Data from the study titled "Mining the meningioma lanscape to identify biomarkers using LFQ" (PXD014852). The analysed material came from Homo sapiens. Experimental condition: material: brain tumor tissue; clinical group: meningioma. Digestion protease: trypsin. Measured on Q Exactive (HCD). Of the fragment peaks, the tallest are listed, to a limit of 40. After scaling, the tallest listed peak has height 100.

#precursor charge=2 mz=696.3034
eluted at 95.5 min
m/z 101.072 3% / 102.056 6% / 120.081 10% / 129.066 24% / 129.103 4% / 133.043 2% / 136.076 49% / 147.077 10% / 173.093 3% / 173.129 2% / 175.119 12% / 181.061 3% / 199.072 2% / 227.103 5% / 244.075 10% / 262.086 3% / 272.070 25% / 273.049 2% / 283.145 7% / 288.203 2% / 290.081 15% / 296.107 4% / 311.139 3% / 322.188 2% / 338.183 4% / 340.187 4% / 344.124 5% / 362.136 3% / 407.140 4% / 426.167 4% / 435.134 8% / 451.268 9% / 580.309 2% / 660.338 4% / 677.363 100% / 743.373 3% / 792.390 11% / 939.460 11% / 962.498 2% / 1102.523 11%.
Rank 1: EC[Carbamidomethyl]YFDPELYR
Estimated confidence: 0.99
Mods: carbamidomethylation on C2
Molecular formula: C63H86N14O20S
Theoretical neutral mass: 1390.5864 Da
Mass error: +4.2 ppm
Share of listed intensity explained: 77%
Cleavages seen: 8 of 9
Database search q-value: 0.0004
Organism: Homo sapiens
Peak assignments: 102.056 [a1], 120.081 [imm F], 133.043 [imm C(cam)], 136.076 [imm Y], 175.119 [y1], 227.103 [internal-PE], 262.086 [a2], 272.070 [b2-H2O], 283.145 [internal-YF-CO], 290.081 [b2], 311.139 [internal-YF], 338.183 [y2], 340.187 [internal-PEL], 426.167 [internal-YFD], 435.134 [b3-H2O], 451.268 [y3], 580.309 [y4], 660.338 [y5-NH3], 677.363 [y5], 792.390 [y6], 939.460 [y7], 1102.523 [y8]